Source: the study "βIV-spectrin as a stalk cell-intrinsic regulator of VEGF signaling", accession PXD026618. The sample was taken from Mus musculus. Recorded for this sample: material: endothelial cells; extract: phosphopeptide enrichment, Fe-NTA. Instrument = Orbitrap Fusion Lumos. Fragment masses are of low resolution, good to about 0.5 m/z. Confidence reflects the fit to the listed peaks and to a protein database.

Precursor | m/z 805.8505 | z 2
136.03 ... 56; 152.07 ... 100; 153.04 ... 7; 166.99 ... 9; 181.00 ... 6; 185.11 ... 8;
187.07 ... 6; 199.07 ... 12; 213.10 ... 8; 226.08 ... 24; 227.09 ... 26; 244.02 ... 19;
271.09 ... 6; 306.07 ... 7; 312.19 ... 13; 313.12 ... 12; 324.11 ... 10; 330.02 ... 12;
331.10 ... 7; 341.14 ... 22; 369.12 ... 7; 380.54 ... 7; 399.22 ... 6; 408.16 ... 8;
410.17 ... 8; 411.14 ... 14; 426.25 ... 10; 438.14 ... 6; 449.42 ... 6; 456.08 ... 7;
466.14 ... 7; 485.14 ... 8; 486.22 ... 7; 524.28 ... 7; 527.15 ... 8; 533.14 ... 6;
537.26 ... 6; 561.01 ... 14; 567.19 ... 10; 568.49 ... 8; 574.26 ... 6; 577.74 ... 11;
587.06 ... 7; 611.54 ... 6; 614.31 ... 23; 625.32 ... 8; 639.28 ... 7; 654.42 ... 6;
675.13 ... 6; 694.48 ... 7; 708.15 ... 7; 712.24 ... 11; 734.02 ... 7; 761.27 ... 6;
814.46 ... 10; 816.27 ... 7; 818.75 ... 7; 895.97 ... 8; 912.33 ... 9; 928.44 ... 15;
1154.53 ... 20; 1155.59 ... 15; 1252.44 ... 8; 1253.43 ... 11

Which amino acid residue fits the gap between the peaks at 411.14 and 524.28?
A residue mass of 113.08, that of leucine or isoleucine (L/I), matches the observed gap of 113.14.

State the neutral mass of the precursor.
From (m/z − 1.00728) × 2 we get 1609.686 Da.

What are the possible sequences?
ENDPENSLSTLS[Phospho]PK 98%

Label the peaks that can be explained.
411.14 = y(3)+ | 524.28 = y(4)+ | 625.32 = y(5)+ | 712.24 = y(6)+ | 912.33 = y(8)+ | 1252.44 = y(11)+ | 456.08 = b(4)+ | 426.25 = y(4)-H3PO4+ | 527.15 = y(5)-H3PO4+ | 614.31 = y(6)-H3PO4+ | 814.46 = y(8)-H3PO4+ | 928.44 = y(9)-H3PO4+ | 1154.53 = y(11)-H3PO4+ | 577.74 = y(11)-H3PO4++ | 341.14 = b(3)-H2O+ | 438.14 = b(4)-H2O+ | 567.19 = b(5)-H2O+ | 226.08 = y(2)-H2O+ or b(2)-H2O+ | 227.09 = y(2)-NH3+ or b(2)-NH3+ | 244.02 = b(2)+ or y(2)+